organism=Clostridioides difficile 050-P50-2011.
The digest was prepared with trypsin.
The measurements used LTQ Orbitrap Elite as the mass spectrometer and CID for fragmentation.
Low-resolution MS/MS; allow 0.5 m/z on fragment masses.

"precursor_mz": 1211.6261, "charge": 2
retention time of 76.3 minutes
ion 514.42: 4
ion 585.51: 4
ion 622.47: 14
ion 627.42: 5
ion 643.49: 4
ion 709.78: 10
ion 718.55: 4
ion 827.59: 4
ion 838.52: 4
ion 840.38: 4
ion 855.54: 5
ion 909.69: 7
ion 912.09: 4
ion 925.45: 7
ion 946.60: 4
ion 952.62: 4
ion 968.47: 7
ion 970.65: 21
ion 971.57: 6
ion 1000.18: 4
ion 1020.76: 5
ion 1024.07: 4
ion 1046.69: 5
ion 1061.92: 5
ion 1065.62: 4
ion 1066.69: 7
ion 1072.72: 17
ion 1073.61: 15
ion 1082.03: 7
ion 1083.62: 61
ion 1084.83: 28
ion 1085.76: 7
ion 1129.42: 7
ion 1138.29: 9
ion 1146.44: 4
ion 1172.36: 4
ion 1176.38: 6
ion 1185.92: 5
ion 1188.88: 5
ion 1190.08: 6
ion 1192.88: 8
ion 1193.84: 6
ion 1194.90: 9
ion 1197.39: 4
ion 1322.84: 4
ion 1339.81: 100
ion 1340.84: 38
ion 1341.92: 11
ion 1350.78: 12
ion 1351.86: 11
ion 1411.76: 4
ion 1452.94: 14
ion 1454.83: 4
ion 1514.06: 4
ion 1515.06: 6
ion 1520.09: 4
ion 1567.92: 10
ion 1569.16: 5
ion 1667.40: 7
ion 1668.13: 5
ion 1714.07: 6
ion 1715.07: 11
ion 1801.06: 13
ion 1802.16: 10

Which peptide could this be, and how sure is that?
GNKDVEIVDLPGIYSLSPYTLE
Assignment confidence: 0.99

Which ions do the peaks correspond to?
y5 622.47
y8 909.69
y9 1072.72
y12 1339.81
y13 1452.94
y14 1567.92
b5 514.42
b6 643.49
b8 855.54
b9 970.65
b10 1083.62
b13 1350.78
b14 1514.06
b16 1714.07
b17 1801.06
b21++ 1138.29
b8-NH3 838.52
b9-H2O 952.62
b10-H2O 1065.62
b10-NH3 1066.69
a8 827.59
b9 13C 971.57
y9 13C 1073.61
y12 13C 1340.84
b13 13C 1351.86
b17 13C 1802.16

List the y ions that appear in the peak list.
y5, y8, y9, y12, y13 and y14.

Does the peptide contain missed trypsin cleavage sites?
Yes; the enzyme missed 1, after K3.